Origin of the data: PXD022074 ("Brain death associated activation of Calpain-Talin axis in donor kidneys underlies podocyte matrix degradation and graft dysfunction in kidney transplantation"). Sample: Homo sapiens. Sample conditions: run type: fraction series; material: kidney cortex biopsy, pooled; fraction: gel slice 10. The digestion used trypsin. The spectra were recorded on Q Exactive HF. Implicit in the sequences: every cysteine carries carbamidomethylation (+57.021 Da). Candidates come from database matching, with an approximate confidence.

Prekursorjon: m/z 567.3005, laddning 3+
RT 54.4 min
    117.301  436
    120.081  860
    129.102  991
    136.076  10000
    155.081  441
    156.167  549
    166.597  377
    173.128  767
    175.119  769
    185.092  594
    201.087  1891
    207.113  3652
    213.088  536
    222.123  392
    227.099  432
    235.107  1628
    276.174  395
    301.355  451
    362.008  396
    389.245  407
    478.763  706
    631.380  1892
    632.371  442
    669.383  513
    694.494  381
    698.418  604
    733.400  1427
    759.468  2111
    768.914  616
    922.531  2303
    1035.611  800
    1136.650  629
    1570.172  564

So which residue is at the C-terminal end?
It is arginine (R).

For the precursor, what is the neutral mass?
1698.880 Da, found by subtracting 1.00728 from the m/z and multiplying the difference by 3.

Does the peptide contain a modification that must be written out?
No, none to report.

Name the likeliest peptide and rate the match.
YAEAETLYKEILTR
Estimated probability: 99%

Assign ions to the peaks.
136.08,imm. Y
175.12,y(1)
201.09,int AE
207.11,a(2)
235.11,b(2)
389.25,y(3)
631.38,y(5)
733.40,y(12) 2+
759.47,y(6)
768.91,y(13) 2+
922.53,y(7)
1035.61,y(8)
1136.65,y(9)